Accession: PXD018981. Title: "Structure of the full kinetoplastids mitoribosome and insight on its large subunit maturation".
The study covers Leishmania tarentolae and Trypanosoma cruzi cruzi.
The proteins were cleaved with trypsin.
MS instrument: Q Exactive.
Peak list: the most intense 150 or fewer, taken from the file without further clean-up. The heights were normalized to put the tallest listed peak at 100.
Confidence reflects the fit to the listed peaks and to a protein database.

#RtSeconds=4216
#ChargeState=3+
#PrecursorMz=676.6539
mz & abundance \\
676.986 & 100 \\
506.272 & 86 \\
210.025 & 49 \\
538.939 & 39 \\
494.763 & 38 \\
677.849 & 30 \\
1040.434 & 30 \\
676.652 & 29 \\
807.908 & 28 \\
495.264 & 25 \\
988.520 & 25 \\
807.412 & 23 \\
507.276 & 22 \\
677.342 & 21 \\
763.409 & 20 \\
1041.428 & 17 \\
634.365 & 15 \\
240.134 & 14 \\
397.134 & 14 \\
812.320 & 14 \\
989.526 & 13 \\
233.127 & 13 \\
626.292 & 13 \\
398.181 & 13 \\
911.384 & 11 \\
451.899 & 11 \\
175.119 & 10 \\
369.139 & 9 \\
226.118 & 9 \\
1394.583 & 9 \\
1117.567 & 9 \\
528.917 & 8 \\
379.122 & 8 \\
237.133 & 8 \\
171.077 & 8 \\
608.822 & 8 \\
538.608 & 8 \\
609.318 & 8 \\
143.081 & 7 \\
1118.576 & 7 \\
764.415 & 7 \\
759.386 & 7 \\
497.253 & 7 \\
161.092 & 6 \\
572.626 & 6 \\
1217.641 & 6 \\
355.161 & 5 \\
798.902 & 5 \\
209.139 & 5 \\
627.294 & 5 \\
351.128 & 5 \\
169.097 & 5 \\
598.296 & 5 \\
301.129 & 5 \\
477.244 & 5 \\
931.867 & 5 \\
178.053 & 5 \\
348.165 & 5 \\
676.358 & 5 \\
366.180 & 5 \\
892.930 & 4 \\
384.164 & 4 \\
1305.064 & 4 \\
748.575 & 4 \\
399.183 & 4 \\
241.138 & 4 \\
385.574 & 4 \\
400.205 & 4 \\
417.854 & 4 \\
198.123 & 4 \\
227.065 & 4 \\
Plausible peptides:
- (-17.03)-QDSTPYHVEPQEKPAYR - 99%
Modified residues: cyclisation to pyroglutamate on the N-terminus
Calculated mass: 2026.9385 Da
Error: +0.7 ppm
Bonds covered: 9 of 16
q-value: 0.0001
Stretches of unproven order: Q1-D2, S3-T4, P5-H7, P10-Q11, P14-Y16
Fragment annotation:
506.27 → y4
494.76 → y8^2
1040.43 → b9
676.65 → parent^3
807.91 → y13^2 iso1
495.26 → y8^2 iso1
988.52 → y8
807.41 → y13^2
507.28 → y4 iso1
763.41 → y6
1041.43 → b9 iso1
634.37 → y5
397.13 → b4-18
812.32 → b7
989.53 → y8 iso1
626.29 → int. PYHVE
398.18 → int. PYH
911.38 → b8
175.12 → y1
226.12 → int. PQ
1394.58 → b12
1117.57 → y9
237.13 → int. HV
608.82 → y10^2
609.32 → y10^2 iso1
1118.58 → y9 iso1
764.42 → y6 iso1
497.25 → int. PYHV
355.16 → int. EPQ
798.90 → y13-17^2
209.14 → int. HV-28
627.29 → int. PYHVE iso1
169.10 → int. PA
301.13 → int. YH
348.17 → int. HVE-18
366.18 → int. HVE
892.93 → y15-17^2
399.18 → int. PYH iso1
198.12 → int. PQ-28
227.07 → b2